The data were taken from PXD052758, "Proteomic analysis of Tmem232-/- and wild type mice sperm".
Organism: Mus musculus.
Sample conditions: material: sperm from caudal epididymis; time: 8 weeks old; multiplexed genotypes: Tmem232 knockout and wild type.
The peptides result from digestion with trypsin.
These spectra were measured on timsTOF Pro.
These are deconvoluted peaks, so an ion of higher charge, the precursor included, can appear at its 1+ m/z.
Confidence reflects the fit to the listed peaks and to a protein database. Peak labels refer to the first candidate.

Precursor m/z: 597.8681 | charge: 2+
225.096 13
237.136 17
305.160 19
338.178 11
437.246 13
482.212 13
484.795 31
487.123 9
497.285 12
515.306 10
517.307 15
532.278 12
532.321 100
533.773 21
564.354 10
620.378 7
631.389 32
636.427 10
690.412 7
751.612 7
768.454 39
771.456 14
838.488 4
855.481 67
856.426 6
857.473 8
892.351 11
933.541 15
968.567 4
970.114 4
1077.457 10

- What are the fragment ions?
  532.321 → y4
631.389 → y5 +V
768.454 → y6 +H
855.481 → y7 +S
968.567 → y8 +L
484.795 → y8++
564.354 → b5
305.160 → y2-NH3
515.306 → y4-NH3
225.096 → internal SH
237.136 → internal HV

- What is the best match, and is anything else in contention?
    LLLSHVPIFR | confident